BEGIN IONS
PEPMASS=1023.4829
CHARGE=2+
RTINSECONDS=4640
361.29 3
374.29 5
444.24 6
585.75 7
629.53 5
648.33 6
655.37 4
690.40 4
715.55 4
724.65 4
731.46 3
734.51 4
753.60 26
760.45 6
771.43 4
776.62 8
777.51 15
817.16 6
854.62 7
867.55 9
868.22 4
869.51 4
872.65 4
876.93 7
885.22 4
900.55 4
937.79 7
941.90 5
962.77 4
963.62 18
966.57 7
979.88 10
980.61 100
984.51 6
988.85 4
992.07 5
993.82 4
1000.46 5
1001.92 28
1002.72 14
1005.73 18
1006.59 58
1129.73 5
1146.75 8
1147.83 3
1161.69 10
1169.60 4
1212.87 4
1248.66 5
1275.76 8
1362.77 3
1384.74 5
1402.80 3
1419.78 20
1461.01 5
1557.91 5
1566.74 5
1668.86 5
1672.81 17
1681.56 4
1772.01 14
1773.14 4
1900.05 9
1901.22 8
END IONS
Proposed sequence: [Carbamyl]-AYTTFGNSGSYTPSHAITK
Reliability: 85%
Precursor error: +1.1 ppm
Matched intensity: 21%
Backbone bonds with an ion: 9 of 18
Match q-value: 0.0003
Protein: Penicillin-binding protein 4 (pbpD, P40750)
Measured neutral mass: 2044.951 Da
Residues whose order the peaks leave open: G6-N7, G9-Y11, P13-T18
Explained peaks:
753.60  y7
854.62  y8
1161.69  y11
1248.66  y12
1419.78  y14
1566.74  y15
885.22  y17²⁺
966.57  y18²⁺
1900.05  b18
1402.80  y14-NH3
867.55  b8-H2O
1275.76  b12-H2O
1668.86  b16-NH3
1901.22  b18 iso1

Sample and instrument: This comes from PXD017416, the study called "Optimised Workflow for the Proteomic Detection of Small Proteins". This sample is of Bacillus subtilis subsp. subtilis str. 168 origin. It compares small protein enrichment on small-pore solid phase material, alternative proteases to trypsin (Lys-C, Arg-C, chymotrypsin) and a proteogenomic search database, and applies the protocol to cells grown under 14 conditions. Conditions of this sample: strain: 168 trp+; material: cells; extract: Lys-C digest; method: LTQ Orbitrap Elite, CID. The digesting enzyme was trypsin. Fragmentation was done with CID. The fragment scans are low resolution (about ±0.5 m/z).